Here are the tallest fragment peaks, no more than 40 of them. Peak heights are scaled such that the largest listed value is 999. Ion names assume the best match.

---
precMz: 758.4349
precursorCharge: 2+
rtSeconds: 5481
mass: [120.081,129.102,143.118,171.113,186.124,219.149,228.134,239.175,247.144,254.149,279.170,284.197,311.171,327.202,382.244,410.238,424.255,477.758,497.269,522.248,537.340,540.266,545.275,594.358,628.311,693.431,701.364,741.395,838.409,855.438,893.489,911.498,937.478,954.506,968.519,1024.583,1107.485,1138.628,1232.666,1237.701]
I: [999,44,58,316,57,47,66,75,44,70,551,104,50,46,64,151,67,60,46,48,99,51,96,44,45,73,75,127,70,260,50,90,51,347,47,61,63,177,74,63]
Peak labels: 279.170 -> y2 +FL; 1232.666 -> y12; 171.113 -> b2 +VA; 284.197 -> b3 +L; 537.340 -> b6 +PGV; 594.358 -> b7 +G; 693.431 -> b8 +V; 911.498 -> b10 +SM; 1024.583 -> b11 +L; 1138.628 -> b12 +N; 1237.701 -> b13 +V; 893.489 -> b10-H2O; 143.118 -> a2; 219.149 -> int. VF-CO; 228.134 -> int. LN; 247.144 -> int. VF; 254.149 -> int. PGV; 311.171 -> int. PGVG; 327.202 -> int. LNV; 410.238 -> int. PGVGV; 497.269 -> int. PGVGVS; 120.081 -> immonium F
Call: VALPGVGVSMLNVFL (confidence 99%)
Monoisotopic mass: 1514.8531 Da
Precursor mass error: +1.4 ppm
Intensity explained: 67%
Bond coverage: 9 of 14
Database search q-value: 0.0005
Protein match: Cytochrome c oxidase subunit 6A1, mitochondrial (Cox6a1, P43024)
Location: 47-61
Species: Mus musculus
Precursor neutral mass: 1514.855 Da
Stretches of unproven order: V1-A2, P4-V6, S9-M10, F14-L15

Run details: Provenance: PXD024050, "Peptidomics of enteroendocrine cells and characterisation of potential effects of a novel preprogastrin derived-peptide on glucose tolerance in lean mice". The sample comes from Mus musculus. No digest: the peptides were measured without adding a protease. Measurements were performed with Q Exactive as the instrument.